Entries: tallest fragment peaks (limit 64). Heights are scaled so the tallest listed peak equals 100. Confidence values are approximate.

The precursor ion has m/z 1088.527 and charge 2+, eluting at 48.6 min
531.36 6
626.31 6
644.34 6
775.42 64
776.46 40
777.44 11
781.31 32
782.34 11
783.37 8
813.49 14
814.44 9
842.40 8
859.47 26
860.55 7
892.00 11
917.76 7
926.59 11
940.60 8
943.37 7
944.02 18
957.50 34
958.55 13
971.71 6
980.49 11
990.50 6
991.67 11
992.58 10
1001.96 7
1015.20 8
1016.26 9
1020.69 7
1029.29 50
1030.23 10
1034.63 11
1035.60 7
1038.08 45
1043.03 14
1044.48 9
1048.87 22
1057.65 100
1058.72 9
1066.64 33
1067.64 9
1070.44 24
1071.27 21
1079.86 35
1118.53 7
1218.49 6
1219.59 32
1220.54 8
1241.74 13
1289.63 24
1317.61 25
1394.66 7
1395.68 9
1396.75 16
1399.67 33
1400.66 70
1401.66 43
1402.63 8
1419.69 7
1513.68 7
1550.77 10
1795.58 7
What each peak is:
626.31	b7
842.40	y7-NH3
859.47	y7
860.55	y7 13C
892.00	b17++
957.50	b10
958.55	y8
1029.29	b19++
1079.86	p-H2O++
1118.53	y9
1218.49	b12
1219.59	y10
1220.54	y10 13C
1289.63	a13
1317.61	b13
1396.75	b14-H2O
1419.69	y12
1513.68	b15
1550.77	y13
Match: VGQGGARMAETC[+57.0215]VPVLRC[+57.0215]NT [99%]
Mods: carbamidomethylation on C12 and carbamidomethylation on C18; Chemical formula: C87H150N30O29S3; Calculated mass: 2175.0347 Da; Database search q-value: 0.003; Organism: Homo sapiens; Observed mass: 2175.039 Da; Residues whose order the peaks leave open: V1-R7, A9-E10, P14-V15, L16-R17, C18-N19

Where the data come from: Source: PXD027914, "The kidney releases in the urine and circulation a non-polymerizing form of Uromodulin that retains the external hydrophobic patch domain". Organism: Homo sapiens. The sample: method: Orbitrap Fusion Lumos, chymotrypsin digest, CID. Digestion protease: chymotrypsin. The data were collected using CID fragmentation. Fragment m/z values are accurate only to about 0.5.